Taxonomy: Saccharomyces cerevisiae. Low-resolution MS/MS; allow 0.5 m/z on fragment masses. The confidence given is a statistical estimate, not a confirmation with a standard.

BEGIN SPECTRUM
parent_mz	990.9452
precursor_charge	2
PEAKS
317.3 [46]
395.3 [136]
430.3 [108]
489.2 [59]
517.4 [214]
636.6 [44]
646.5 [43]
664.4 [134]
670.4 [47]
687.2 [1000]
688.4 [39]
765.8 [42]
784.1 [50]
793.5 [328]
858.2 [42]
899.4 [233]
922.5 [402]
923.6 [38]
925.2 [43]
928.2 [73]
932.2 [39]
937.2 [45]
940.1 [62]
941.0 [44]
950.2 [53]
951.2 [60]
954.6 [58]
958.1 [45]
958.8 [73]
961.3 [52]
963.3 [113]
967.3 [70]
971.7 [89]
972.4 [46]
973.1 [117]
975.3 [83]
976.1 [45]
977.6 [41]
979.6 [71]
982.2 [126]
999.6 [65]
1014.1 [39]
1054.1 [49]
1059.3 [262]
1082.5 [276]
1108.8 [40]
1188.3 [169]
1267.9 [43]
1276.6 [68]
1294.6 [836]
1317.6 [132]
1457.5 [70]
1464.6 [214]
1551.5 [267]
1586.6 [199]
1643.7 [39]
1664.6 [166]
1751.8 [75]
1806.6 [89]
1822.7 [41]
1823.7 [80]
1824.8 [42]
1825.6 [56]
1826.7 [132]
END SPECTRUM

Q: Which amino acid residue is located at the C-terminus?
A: Arginine, symbol R.

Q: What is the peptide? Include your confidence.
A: (+229.16)-SLSFEEC(+57.02)PDYEGYR 99%

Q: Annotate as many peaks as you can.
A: 317.3 = b(1); 395.3 = y(3); 430.3 = b(2); 489.2 = a(3); 517.4 = b(3); 646.5 = b(4)-H2O; 664.4 = b(4); 670.4 = y(5)-NH3; 687.2 = y(5); 688.4 = y(5) 13C; 793.5 = b(5); 899.4 = y(7); 922.5 = b(6); 923.6 = b(6) 13C; 982.2 = prec-H2O^2; 1059.3 = y(8); 1082.5 = b(7); 1188.3 = y(9); 1276.6 = b(9)-H2O; 1294.6 = b(9); 1317.6 = y(10); 1457.5 = b(10); 1464.6 = y(11); 1551.5 = y(12); 1586.6 = b(11); 1643.7 = b(12); 1664.6 = y(13); 1806.6 = b(13)

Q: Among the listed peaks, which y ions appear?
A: y3, y5, y7, y8, y9, y10, y11, y12 and y13.

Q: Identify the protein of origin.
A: Casein kinase I homolog 1 (YCK1, P23291), residues 319 to 332.

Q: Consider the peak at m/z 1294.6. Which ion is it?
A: m/z 1294.6 is identified as b(9), representing the first 9 residues (SLSFEECPD), charge 1+.